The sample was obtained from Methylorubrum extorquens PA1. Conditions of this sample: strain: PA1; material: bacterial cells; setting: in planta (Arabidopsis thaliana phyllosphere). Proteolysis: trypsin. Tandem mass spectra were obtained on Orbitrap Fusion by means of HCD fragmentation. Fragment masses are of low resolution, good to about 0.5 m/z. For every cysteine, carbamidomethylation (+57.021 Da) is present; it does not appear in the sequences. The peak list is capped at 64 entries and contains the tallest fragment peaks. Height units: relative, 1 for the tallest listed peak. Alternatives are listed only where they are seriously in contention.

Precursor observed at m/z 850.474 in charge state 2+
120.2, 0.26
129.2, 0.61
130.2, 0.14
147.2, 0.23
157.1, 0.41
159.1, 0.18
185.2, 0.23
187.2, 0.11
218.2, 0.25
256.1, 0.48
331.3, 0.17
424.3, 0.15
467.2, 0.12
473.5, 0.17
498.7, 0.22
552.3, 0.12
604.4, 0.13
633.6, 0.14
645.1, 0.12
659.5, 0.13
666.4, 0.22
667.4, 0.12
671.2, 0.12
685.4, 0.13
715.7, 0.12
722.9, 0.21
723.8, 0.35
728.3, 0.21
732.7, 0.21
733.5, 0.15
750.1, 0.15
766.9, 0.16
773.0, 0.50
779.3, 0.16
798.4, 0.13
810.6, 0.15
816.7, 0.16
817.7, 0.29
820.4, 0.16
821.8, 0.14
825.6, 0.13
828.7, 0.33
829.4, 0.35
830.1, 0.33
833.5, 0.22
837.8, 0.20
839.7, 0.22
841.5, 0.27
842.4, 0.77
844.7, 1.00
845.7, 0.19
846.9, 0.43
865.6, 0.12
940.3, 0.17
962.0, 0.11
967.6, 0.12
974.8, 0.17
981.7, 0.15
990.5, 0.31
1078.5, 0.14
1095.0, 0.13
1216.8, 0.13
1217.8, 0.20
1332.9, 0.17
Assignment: [Carbamyl]-IVLDNEKIQSWLAK 85%
PTMs: carbamylation on the N-terminus; Matched intensity: 29%; Backbone bonds with an ion: 8 of 13; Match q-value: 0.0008; From protein: Small ribosomal subunit protein bS16 (rpsP, A9W0G1); Protein's organism: Methylorubrum extorquens; Neutral mass: 1698.933 Da
Assigned peaks: 147.2 y1 +K | 218.2 y2 +A | 331.3 y3 +L | 604.4 y5 +SW | 1216.8 y10 | 666.4 y11(2+) +D | 722.9 y12(2+) +L | 157.1 b1 +[Carbamyl]-I | 256.1 b2 +V | 685.4 b11(2+) | 129.2 a1 | 841.5 precursor-H2O(2+) | 842.4 precursor-NH3(2+) | 159.1 W immonium